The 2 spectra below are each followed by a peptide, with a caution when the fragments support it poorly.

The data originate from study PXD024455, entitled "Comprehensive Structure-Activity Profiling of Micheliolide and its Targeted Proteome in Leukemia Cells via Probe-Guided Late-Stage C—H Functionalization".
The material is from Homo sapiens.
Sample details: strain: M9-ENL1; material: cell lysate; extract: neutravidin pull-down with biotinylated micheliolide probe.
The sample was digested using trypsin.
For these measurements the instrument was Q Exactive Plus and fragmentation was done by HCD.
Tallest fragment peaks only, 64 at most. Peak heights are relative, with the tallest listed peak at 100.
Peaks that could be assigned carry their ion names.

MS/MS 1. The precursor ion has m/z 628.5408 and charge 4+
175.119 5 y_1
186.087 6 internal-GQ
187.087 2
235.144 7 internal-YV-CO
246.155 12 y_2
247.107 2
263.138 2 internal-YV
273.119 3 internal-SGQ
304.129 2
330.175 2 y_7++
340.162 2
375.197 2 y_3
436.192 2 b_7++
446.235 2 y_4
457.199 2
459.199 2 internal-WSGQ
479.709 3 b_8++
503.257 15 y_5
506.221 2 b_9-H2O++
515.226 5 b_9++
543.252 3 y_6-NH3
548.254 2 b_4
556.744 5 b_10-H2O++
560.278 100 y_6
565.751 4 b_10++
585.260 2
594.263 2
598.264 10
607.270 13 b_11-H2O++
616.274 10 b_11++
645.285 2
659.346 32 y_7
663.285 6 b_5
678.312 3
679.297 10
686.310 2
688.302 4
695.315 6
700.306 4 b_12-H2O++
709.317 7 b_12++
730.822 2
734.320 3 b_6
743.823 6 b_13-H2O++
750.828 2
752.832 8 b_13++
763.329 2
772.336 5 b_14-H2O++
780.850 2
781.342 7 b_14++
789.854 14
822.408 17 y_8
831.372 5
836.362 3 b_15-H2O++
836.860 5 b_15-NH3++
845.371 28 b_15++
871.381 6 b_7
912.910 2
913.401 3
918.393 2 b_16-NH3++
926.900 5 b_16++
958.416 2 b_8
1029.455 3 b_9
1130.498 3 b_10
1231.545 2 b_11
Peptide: NNYRN[+0.9840]AHSATTWSGQYVGGAEAR, 55%; or N[+0.9840]NYRNAHSATTWSGQYVGGAEAR, 35%; or NN[+0.9840]YRNAHSATTWSGQYVGGAEAR, 10%

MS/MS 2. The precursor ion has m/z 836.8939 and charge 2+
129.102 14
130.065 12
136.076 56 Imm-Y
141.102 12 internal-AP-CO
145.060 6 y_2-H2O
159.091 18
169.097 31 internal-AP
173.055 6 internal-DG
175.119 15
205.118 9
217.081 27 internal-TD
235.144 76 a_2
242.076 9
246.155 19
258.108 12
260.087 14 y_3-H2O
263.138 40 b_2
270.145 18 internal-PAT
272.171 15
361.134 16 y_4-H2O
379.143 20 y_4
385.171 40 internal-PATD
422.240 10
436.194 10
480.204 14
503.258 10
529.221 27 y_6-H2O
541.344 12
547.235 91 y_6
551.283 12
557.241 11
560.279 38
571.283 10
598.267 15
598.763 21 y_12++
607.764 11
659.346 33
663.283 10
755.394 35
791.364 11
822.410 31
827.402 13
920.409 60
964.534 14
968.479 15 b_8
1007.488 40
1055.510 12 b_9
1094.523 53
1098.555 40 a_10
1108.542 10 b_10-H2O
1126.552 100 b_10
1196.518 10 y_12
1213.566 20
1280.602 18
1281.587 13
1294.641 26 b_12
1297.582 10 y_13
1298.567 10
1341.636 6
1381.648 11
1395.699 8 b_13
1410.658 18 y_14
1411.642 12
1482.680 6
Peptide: YVLTGRYDSAPATDGS, 99%
Calculated monoisotopic mass: 1671.7740 Da
Precursor error: -0.5 ppm
Intensity explained: 53%
Order not fixed by the main ion series: Y1-V2, G5-D8, P11-A12, D14-S16